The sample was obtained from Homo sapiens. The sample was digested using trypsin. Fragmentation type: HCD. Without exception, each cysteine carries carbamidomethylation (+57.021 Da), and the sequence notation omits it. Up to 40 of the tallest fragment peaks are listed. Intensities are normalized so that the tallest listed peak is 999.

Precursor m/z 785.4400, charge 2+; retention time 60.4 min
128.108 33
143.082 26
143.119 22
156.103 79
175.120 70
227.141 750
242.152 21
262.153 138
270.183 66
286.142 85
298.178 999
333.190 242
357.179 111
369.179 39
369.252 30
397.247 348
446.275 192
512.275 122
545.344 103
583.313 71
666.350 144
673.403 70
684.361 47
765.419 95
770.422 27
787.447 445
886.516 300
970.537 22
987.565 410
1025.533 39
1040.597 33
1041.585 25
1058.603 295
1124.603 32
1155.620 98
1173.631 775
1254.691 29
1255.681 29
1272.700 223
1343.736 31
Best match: [+42.0106]-LAAVDATVNQVLASR (99%)
Elemental formula: C67H116N20O23; Error: +8.4 ppm; From protein: Protein disulfide-isomerase A6 (PDIA6, Q15084); Residues: 217-231; Protein's organism: Homo sapiens; Order not fixed by the main ion series: none
Fragment ions:
a1: 128.108
AA internal: 143.082
b1: 156.103
y1: 175.120
b2: 227.141
AAV internal: 242.152
y2: 262.153
a3: 270.183
AVD internal: 286.142
b3: 298.178
y3: 333.190
AAVD internal: 357.179
a4: 369.252
b4: 397.247
y4: 446.275
b5: 512.275
y5: 545.344
b6: 583.313
b7-18: 666.350
y6: 673.403
b7: 684.361
b8-18: 765.419
y7-17: 770.422
y7: 787.447
y8: 886.516
y9-17: 970.537
y9: 987.565
b10: 1025.533
y10-18: 1040.597
y10-17: 1041.585
y10: 1058.603
b11: 1124.603
y11-18: 1155.620
y11: 1173.631
y12-18: 1254.691
y12-17: 1255.681
y12: 1272.700
y13: 1343.736